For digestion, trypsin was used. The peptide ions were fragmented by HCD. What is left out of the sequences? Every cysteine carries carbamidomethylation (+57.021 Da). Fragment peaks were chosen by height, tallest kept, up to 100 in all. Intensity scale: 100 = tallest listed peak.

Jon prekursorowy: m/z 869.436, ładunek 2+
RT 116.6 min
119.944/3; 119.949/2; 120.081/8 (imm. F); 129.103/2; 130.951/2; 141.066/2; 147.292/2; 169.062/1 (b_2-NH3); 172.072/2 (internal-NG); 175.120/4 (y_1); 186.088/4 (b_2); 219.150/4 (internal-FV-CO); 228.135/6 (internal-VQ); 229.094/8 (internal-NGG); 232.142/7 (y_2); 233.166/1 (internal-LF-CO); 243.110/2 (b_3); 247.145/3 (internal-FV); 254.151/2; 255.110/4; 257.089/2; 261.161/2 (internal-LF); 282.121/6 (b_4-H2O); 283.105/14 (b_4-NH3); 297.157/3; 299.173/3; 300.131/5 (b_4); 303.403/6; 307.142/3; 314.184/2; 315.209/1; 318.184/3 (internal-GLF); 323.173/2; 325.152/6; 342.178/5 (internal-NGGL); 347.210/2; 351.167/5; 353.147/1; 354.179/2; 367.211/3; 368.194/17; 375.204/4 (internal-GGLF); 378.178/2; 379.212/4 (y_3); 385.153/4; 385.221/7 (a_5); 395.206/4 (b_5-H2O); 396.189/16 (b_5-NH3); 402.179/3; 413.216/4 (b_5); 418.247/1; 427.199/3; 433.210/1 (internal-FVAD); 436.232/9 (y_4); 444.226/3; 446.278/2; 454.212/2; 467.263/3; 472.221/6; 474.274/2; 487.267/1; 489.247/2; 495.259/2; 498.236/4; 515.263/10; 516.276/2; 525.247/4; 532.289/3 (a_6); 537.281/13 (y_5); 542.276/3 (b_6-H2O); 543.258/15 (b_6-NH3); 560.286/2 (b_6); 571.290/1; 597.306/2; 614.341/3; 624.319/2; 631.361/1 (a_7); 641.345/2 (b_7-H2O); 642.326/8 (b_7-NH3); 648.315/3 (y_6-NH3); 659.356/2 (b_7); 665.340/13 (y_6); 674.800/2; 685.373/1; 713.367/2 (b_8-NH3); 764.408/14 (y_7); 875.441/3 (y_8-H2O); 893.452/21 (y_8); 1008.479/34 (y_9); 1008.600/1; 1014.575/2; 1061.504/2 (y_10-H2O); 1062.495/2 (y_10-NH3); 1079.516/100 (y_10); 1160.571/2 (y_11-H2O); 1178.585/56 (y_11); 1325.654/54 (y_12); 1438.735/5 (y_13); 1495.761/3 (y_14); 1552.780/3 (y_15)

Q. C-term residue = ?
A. Arginine (R)

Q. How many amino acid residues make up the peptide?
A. 17 amino acid residues.

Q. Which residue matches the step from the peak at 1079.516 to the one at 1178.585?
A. The distance between the peaks is 99.069, which fits the residue mass of valine (V), 99.068.

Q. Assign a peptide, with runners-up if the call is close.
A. ANGGLFVADEVQTGFGR
P(correct): 95%

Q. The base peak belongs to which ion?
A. mz=1079.516; ion=y_10; description=the last 10 residues (ADEVQTGFGR), charge 1+

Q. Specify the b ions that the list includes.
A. b2, b3, b4, b5, b6 and b7.